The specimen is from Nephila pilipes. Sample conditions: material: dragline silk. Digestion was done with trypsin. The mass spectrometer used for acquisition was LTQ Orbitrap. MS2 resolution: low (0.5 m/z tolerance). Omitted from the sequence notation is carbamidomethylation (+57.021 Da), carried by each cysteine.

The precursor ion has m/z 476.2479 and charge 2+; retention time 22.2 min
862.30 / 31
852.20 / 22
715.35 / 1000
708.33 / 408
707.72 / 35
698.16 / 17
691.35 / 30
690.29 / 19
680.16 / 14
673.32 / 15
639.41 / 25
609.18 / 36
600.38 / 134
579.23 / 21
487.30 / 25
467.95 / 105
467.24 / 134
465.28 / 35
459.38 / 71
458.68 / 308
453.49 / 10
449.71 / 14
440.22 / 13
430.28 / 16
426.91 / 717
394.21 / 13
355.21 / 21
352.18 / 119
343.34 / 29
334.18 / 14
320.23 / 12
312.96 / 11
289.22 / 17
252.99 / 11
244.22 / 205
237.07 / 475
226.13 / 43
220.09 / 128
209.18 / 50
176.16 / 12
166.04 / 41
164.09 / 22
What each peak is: 244.22 [y2 +PK], 600.38 [y5 +RAE], 352.18 [b3 +YTS], 579.23 [b5 +RA], 708.33 [b6 +E], 226.13 [y2-H2O], 355.21 [y3-H2O], 691.35 [b6-NH3], 237.07 [a2], 467.24 [precursor-H2O++]
Potential peptides:
  YTSRAEPK (highly likely)
Mods: none; Molecular formula: C41H66N12O14; Theoretical neutral mass: 950.4821 Da; Precursor mass error: -0.9 ppm; Backbone bonds with an ion: 3 of 7